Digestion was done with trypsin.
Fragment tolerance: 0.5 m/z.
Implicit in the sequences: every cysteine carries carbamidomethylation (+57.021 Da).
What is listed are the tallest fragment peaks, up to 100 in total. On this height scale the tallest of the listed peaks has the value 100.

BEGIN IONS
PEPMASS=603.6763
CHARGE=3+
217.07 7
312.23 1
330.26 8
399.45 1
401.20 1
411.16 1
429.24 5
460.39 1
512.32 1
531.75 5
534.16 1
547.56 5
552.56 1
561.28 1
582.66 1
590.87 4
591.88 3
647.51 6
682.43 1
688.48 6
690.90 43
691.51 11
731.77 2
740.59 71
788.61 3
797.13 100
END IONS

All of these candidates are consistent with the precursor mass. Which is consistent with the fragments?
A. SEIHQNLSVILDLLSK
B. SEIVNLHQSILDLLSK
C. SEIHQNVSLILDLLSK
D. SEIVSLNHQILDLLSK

Answer D: SEIVSLNHQILDLLSK.

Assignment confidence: almost certain, 99%
Fragment ions:
y14++: 797.13
y13++: 740.59
y12++: 690.90
b2: 217.07
y6: 688.48
y11++: 647.51
y14+++: 531.75
b4: 429.24
y10++: 590.87